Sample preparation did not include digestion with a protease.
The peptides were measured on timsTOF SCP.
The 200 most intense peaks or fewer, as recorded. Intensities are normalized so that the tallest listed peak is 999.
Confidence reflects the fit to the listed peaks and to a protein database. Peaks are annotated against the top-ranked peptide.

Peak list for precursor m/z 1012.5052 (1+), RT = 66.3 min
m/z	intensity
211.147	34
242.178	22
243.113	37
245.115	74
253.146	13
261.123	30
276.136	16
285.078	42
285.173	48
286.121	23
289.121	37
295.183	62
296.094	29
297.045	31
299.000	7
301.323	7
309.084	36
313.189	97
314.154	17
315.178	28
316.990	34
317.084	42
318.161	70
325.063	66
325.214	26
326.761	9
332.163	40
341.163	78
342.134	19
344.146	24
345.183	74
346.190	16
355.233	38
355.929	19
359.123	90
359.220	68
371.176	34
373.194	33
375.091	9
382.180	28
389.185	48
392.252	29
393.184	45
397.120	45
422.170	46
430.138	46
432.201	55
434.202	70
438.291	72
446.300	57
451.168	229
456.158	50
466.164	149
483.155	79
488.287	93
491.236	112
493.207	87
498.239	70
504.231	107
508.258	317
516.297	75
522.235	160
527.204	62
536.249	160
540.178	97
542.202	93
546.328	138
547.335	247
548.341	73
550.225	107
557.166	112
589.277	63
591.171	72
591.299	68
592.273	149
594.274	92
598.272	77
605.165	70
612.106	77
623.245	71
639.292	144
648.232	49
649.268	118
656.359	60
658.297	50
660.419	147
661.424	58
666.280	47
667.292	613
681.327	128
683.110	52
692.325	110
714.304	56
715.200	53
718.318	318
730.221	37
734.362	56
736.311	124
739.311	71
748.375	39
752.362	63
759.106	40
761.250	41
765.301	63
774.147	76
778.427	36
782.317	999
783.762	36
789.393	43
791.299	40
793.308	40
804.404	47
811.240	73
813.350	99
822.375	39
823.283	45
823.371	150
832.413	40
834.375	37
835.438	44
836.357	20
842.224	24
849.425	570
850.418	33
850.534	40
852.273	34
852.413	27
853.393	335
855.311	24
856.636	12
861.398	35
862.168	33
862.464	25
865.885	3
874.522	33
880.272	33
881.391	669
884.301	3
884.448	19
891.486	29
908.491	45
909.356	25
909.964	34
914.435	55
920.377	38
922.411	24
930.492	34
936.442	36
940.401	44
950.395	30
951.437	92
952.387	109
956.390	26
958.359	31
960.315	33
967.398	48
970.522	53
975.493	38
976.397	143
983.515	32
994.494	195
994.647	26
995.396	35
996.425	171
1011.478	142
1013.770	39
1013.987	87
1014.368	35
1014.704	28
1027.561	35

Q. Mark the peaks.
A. 681.327 -> y6, 752.362 -> y7 +A, 849.425 -> y8 +P, 261.123 -> b2 +YP, 332.163 -> b3 +A, 389.185 -> b4 +G, 536.249 -> b5 +F, 667.292 -> b6 +M, 782.317 -> b7 +D, 881.391 -> b8 +V, 734.362 -> y7-H2O, 371.176 -> b4-H2O, 649.268 -> b6-H2O, 508.258 -> a5, 639.292 -> a6, 853.393 -> a8, 994.494 -> parent-H2O, 276.136 -> int(AGF), 373.194 -> int(PAGF), 451.168 -> int(GFMD), 493.207 -> int(FMDV), 504.231 -> int(PAGFM), 850.418 -> y8 13C

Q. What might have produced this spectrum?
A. YPAGFMDVI
How sure: 90%
Alternatives: none close

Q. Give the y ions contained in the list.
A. y6, y7 and y8.

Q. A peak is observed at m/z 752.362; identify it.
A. m/z 752.362 is labelled y7, which refers to the last 7 residues (AGFMDVI), charge 1+.